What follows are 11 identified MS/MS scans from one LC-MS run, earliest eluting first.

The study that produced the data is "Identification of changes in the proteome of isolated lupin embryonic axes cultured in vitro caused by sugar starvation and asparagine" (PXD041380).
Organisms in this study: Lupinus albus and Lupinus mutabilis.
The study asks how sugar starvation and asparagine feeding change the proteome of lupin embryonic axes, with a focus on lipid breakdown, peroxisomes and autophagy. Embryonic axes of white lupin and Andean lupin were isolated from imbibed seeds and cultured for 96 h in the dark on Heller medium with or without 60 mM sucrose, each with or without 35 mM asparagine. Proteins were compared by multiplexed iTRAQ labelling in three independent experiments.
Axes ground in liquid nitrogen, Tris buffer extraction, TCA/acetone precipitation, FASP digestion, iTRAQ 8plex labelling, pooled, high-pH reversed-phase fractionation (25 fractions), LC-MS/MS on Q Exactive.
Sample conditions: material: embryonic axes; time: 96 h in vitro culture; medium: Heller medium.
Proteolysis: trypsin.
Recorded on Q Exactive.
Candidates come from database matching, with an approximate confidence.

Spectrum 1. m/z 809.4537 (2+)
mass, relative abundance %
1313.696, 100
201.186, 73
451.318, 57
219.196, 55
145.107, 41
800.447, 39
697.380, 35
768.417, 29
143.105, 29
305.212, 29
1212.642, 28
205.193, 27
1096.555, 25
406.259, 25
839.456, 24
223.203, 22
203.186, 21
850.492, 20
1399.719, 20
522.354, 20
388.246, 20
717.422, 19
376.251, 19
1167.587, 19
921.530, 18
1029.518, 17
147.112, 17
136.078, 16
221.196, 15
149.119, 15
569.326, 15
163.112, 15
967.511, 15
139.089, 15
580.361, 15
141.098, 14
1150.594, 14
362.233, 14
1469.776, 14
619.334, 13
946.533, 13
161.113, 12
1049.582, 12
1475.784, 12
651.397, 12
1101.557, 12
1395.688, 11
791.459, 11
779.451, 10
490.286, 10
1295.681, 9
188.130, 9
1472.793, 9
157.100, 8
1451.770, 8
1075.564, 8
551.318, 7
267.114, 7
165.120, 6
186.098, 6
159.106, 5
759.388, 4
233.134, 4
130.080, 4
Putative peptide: (itraq8)-TYQAAQEAK(itraq8), probability 99%
Error: -3.4 ppm
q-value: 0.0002
Stretches of unproven order: none
Assigned peaks:
136.078	imm Y
305.212	tag ion
406.259	b1
451.318	y1
522.354	y2
551.318	b2-H2O
569.326	b2
651.397	y3
697.380	b3
768.417	b4
779.451	y4
800.447	precursor-H2O++
839.456	b5
850.492	y5
921.530	y6
967.511	b6
1049.582	y7
1096.555	b7
1167.587	b8
1212.642	y8

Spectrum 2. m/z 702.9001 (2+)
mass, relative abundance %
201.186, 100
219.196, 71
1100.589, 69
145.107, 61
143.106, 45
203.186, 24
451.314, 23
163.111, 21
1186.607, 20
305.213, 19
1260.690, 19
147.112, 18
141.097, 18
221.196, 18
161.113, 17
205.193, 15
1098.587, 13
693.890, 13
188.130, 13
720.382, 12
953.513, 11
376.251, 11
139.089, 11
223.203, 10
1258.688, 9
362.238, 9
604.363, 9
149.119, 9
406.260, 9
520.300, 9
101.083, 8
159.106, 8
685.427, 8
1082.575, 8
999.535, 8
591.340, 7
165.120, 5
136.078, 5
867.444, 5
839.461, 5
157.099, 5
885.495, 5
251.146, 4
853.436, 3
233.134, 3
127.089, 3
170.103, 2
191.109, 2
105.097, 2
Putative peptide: (itraq8)-TNAEFSK(itraq8), probability 90%
Error: -1.0 ppm
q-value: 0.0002
Stretches of unproven order: none
Assigned peaks:
305.213	tag ion
406.260	b1
451.314	y1
520.300	b2
591.340	b3
685.427	y3
693.890	precursor-H2O++
720.382	b4
867.444	b5
885.495	y5
999.535	y6

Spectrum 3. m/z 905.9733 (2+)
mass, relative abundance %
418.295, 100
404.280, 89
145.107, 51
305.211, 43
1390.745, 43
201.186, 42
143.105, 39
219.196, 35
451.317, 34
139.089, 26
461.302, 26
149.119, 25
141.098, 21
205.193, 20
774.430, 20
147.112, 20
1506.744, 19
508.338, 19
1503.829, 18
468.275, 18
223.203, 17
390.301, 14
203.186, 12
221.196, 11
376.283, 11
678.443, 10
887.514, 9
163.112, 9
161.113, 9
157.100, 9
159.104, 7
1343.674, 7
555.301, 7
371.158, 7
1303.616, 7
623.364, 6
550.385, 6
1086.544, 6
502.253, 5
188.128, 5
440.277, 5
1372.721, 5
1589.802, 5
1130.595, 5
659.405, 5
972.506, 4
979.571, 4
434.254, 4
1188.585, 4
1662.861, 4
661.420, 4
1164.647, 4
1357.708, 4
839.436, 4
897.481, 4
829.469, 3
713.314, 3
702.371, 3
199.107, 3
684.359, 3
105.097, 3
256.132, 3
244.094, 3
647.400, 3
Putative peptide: (itraq8)-YSFGGGVTDDGK(itraq8), probability 90%
Error: -2.1 ppm
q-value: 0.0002
Stretches of unproven order: G4-V7, T8-D9
Assigned peaks:
305.211	tag ion
440.277	a1
451.317	y1
468.275	b1
508.338	y2
555.301	b2
623.364	y3
684.359	b3-H2O
702.371	b3
839.436	y5
972.506	b7
1188.585	b9
1303.616	b10
1343.674	y11

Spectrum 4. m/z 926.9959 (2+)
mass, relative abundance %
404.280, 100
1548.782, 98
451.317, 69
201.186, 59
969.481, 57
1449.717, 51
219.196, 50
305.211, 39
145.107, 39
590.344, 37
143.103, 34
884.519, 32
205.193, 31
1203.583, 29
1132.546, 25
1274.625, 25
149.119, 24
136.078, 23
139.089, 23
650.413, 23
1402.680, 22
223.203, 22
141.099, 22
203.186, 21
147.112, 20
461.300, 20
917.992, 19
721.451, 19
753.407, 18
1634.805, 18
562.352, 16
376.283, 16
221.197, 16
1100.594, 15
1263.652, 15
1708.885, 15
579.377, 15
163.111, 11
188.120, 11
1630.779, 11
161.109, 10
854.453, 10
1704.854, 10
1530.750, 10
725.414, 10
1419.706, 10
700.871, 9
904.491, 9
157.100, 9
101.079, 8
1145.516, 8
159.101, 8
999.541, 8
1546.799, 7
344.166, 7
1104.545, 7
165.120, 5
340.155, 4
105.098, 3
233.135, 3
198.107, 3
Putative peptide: (itraq8)-VGEYTDYAAQK(itraq8), probability 99%
Error: -3.0 ppm
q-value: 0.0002
Stretches of unproven order: none
Assigned peaks:
136.078	imm Y
305.211	tag ion
376.283	a1
404.280	b1
451.317	y1
461.300	b2
562.352	a3
579.377	y2
590.344	b3
650.413	y3
721.451	y4
725.414	a4
753.407	b4
854.453	b5
884.519	y5
917.992	precursor-H2O++
969.481	b6
999.541	y6
1100.594	y7
1104.545	a7
1132.546	b7
1203.583	b8
1263.652	y8
1274.625	b9
1402.680	b10
1449.717	y10

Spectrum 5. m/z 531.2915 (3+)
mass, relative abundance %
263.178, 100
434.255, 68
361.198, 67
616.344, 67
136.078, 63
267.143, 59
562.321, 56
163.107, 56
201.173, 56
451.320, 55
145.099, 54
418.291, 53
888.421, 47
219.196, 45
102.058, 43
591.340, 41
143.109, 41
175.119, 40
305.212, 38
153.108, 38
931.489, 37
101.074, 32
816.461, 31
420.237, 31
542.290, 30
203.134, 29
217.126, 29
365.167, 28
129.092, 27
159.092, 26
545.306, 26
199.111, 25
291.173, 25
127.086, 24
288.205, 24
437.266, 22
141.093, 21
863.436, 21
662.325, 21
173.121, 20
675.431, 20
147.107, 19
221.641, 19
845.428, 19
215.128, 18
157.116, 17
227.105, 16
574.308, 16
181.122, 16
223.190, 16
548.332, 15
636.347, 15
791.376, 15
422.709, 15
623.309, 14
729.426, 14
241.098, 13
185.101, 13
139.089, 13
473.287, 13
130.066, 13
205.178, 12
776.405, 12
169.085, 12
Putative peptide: (itraq8)-EQVDSLAQELR, probability 99%
Error: +0.4 ppm
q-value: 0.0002
Stretches of unproven order: Q8-E9
Assigned peaks:
175.119	y1
288.205	y2
305.212	tag ion
434.255	b1
545.306	y4
562.321	b2
616.344	y5
729.426	y6
776.405	b4
816.461	y7
845.428	b5-H2O
863.436	b5
931.489	y8

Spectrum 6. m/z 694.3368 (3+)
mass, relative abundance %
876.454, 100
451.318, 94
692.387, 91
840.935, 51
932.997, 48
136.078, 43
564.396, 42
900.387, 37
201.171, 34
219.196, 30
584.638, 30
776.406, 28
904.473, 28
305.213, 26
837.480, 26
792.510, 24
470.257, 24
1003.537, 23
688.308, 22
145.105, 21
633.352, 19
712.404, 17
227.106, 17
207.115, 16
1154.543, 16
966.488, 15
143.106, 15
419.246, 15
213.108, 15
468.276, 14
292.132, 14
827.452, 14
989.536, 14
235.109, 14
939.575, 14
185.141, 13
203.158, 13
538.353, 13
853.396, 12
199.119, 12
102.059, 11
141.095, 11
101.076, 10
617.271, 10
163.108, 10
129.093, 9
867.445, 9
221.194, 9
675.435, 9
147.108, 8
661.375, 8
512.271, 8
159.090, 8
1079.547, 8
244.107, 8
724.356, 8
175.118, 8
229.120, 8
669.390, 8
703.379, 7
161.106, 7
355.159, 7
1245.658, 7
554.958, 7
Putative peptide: (itraq8)-YC(mmts)APDPEQDFNK(itraq8), probability 99%
Error: +1.5 ppm
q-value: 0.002
Stretches of unproven order: P4-D5, P6-Q8, D9-N11
Assigned peaks:
305.213	tag ion
451.318	y1
468.276	b1
617.271	b2
688.308	b3
724.356	y10-NH3++
827.452	y4
900.387	b5
Another precursor seems to contribute: (itraq8)-DNLEAGVIEPAMSK(itraq8), charge 3, m/z 694.72; its peaks: y2 538.353, y3 669.390, b4 776.406, y5 837.480, b7 1003.537, b9 1245.658

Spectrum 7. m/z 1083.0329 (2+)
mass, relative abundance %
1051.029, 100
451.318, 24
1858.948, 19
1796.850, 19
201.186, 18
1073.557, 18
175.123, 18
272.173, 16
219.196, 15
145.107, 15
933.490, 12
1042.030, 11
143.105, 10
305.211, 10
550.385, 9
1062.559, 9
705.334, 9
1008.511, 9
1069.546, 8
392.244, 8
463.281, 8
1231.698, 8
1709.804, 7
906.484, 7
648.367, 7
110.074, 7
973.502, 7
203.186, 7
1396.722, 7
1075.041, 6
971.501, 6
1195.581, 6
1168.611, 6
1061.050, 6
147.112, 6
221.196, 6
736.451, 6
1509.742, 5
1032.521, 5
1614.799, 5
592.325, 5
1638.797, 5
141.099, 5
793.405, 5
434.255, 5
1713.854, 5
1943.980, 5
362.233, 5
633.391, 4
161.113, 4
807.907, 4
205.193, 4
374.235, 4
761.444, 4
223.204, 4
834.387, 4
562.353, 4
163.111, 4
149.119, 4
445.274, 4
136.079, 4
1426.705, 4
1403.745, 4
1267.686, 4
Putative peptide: (itraq8)-SAENSLYVVEGM(ox)QFDR, probability 90%
Error: +4.6 ppm
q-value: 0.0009
Stretches of unproven order: N4-S5, G11-R16
Assigned peaks:
136.079	imm Y
305.211	tag ion
392.244	b1
445.274	b2-H2O
463.281	b2
592.325	b3
705.334	y6-CH4SO
793.405	b5
906.484	b6
1051.029	precursor-CH4SO++
1069.546	b7
1168.611	b8
1195.581	y10-CH4SO
1267.686	b9
1396.722	b10
1509.742	y13-CH4SO
1709.804	y15-CH4SO
Another precursor seems to contribute: (itraq8)-GTVATGFTANSDGEVK(itraq8), charge 2, m/z 1081.58; its peaks: y1 451.318, y2 550.385, b3 562.353, b4 633.391, y4 736.451, b12 1426.705

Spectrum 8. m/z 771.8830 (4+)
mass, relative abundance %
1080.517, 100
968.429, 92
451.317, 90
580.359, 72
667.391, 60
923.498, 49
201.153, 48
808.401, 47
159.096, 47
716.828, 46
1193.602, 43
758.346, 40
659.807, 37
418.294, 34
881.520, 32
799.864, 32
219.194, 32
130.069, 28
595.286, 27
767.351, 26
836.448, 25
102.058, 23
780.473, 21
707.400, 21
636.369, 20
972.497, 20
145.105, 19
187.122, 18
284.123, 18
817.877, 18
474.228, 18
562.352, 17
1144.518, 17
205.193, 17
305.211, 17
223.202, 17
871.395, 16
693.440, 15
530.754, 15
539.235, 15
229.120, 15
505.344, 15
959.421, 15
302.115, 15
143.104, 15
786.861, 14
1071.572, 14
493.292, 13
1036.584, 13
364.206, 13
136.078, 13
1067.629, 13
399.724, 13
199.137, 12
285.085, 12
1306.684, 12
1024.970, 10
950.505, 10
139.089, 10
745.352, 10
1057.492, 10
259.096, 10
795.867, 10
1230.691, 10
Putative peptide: (itraq8)-STPHAC(mmts)LEENTTWDLIDDIEK(itraq8), probability 99%
Error: -0.4 ppm
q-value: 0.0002
Stretches of unproven order: S1-T2, P3-H4, C6-E8, W13-D14
Assigned peaks:
305.211	tag ion
364.206	b4++
399.724	b5++
451.317	y1
493.292	b2
562.352	a3
580.359	y2
595.286	b8++
659.807	b9++
693.440	y3
716.828	b10++
758.346	b11-H2O++
767.351	b11++
817.877	b12++
923.498	y5
959.421	b14-H2O++
968.429	b14++
1024.970	b15++
1036.584	y6
Another precursor seems to contribute: (itraq8)-YFVEEVVSSVDESDLHR, charge 3, m/z 772.05; its peaks: y7 871.395, b5 972.497, y9 1057.492, b6 1071.572, y10 1144.518

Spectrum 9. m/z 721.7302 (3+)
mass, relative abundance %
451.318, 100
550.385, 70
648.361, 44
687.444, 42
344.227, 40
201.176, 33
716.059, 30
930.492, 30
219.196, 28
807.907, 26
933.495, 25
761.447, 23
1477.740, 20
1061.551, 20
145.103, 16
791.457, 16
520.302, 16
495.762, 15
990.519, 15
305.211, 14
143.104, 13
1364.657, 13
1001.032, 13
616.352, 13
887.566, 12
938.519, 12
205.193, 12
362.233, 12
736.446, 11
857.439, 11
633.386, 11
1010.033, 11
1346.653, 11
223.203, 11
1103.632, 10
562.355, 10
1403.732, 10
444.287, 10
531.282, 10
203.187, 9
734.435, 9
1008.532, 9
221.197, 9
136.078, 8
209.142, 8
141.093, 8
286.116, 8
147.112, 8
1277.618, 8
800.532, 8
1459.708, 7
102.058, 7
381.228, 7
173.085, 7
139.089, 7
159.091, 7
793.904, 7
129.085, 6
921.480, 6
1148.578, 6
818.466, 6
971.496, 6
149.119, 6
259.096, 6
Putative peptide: (itraq8)-GSAELGEGAAESLHVK(itraq8), probability 90%
Error: -4.8 ppm
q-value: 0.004
Stretches of unproven order: S2-A3, E4-E11
Assigned peaks:
305.211	tag ion
344.227	y3++
362.233	b1
444.287	y5++
451.318	y1
520.302	b3
550.385	y2
687.444	y3
716.059	precursor-NH3+++
800.532	y4
887.566	y5
930.492	b7-H2O

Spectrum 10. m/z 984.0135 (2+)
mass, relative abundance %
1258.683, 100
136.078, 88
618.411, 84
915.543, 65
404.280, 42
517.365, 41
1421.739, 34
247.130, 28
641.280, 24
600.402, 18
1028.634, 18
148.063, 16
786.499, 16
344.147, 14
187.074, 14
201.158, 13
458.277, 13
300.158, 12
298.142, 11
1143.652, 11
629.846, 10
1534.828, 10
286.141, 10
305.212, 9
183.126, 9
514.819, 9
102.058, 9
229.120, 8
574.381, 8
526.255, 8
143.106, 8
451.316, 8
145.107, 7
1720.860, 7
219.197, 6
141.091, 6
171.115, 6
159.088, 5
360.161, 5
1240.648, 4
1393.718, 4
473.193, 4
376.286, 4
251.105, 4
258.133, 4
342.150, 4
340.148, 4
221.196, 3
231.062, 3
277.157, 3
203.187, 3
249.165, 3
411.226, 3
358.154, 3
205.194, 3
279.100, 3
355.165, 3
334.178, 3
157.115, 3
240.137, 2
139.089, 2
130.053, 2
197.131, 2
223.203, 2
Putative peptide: (itraq8)-VLTPAEIDDYLGEVE, probability 99%
Error: +1.8 ppm
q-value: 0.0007
Stretches of unproven order: P4-A5, G12-E13, V14-E15
Assigned peaks:
229.120	y2-H2O
231.062	int DD
247.130	y2
279.100	int DY
286.141	int GEV
298.142	int PAE
305.212	tag ion
334.178	int YLG
344.147	int IDD
376.286	a1
404.280	b1
411.226	int PAEI
517.365	b2
600.402	b3-H2O
618.411	b3
641.280	int PAEIDD
786.499	b5
915.543	b6
1028.634	b7
1143.652	b8
1258.683	b9
1421.739	b10
1534.828	b11

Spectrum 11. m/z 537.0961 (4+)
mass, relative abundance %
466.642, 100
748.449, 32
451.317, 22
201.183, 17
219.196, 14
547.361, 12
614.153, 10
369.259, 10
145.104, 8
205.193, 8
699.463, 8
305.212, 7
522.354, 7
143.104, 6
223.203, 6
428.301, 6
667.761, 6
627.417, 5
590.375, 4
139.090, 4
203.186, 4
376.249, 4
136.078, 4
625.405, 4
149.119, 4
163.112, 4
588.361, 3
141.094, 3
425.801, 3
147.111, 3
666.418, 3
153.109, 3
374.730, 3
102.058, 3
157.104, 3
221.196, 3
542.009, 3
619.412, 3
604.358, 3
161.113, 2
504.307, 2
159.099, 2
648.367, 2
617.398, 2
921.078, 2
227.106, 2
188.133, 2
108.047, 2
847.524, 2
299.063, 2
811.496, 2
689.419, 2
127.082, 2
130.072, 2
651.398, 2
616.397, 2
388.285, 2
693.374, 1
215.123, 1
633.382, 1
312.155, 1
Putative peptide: (itraq8)-K(itraq8)IK(itraq8)DPEAK(itraq8), probability 99%
Error: -2.4 ppm
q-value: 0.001
Stretches of unproven order: none
Assigned peaks:
305.212	tag ion
369.259	b1++
374.730	y4++
425.801	b2++
428.301	b3+++
451.317	y1
466.642	b4+++
522.354	y2
542.009	b6+++
633.382	y3-H2O
651.398	y3
699.463	b4++
748.449	y4